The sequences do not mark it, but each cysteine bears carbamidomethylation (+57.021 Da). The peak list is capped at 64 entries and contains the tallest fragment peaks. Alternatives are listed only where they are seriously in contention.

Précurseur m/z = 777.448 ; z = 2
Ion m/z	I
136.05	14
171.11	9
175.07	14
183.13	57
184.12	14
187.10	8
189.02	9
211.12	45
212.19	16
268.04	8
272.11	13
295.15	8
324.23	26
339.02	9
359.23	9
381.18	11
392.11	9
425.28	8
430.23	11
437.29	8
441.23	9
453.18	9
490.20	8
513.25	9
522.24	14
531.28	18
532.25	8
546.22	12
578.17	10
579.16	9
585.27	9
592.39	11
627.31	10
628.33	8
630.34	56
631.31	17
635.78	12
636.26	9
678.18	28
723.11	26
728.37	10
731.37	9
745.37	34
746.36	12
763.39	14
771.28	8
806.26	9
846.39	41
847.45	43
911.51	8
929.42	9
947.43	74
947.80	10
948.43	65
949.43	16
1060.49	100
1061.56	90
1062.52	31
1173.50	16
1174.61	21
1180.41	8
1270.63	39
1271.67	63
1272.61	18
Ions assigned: y1 +R at 175.07, y2 +P at 272.11, y3 +S at 359.23, y4 +A at 430.23, y5 +T at 531.28, y6 +V at 630.34, y7 +D at 745.37, y8 +T at 846.39, y9 +T at 947.43, y10 +L at 1060.49, y11 +I at 1173.50, y12 +P at 1270.63, y12²⁺ at 635.78, b2 +LG at 171.11, b4 +IP at 381.18, y5-H2O at 513.25, y9-H2O at 929.42, y5 isotope at 532.25, y6 isotope at 631.31, y7 isotope at 746.36
Assignment: LGIPILTTDVTASPR
Probability: 99%
Intensity explained: 38% | Neutral mass: 1552.881 Da | Order not shown by the fragments: L1-G2

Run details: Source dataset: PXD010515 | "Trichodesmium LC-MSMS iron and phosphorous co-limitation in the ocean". Sample origin: Trichodesmium erythraeum IMS101. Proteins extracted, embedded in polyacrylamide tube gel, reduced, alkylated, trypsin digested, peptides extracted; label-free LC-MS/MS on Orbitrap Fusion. Conditions of this sample: strain: IMS101. enzyme=trypsin. What were the spectra measured on? Orbitrap Fusion. The fragment scans are low resolution (about ±0.5 m/z).